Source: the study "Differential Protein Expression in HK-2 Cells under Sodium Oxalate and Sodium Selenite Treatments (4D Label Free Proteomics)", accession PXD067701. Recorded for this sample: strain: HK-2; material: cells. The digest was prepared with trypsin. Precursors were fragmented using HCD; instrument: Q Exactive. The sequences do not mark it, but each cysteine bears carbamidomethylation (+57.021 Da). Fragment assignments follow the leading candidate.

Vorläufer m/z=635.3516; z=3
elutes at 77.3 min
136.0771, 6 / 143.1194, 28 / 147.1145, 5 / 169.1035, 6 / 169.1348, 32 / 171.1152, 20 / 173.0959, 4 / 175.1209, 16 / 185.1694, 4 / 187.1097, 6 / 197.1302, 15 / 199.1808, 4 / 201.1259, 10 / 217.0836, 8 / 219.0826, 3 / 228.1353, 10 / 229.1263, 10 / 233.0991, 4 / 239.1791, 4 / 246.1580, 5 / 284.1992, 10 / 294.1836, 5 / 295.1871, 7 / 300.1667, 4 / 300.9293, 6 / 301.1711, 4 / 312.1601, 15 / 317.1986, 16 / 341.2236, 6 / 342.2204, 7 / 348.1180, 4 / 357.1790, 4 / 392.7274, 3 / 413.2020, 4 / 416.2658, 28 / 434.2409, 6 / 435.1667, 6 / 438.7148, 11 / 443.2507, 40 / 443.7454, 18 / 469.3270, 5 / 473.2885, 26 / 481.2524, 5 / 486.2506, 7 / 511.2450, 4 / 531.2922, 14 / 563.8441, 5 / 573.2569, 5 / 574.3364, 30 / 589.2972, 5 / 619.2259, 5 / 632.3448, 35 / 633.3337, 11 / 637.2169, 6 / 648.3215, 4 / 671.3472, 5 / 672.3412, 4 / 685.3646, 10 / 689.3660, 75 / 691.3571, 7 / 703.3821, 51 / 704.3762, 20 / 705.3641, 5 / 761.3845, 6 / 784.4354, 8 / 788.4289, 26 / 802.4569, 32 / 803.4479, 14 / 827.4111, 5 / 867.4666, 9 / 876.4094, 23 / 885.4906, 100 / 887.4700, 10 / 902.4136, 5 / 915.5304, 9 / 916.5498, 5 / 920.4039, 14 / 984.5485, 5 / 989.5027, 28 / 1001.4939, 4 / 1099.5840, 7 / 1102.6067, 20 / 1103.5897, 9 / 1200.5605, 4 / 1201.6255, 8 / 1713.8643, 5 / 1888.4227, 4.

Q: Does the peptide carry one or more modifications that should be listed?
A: No reportable modification.

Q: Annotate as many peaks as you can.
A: {"y1": 175.1209, "y2": 246.1580, "y3": 317.1986, "y4": 416.2658, "y5": 531.2922, "y6": 632.3448, "y7": 703.3821, "y8": 802.4569, "y9": 915.5304, "b6": 761.3845, "b7": 876.4094, "b7^2": 438.7148, "b8": 989.5027, "b9": 1102.6067, "b10": 1201.6255, "y2-NH3": 229.1263, "y3-NH3": 300.1667, "y7-H2O": 685.3646, "y8-H2O": 784.4354, "y8-H2O^2": 392.7274, "b8-H2O^2": 486.2506, "int(LVA)": 284.1992, "int(QID)": 357.1790}

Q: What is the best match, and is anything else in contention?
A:
#1 FKDEQIDILVATDVAAR	near certain

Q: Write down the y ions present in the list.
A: y1, y2, y3, y4, y5, y6, y7, y8 and y9.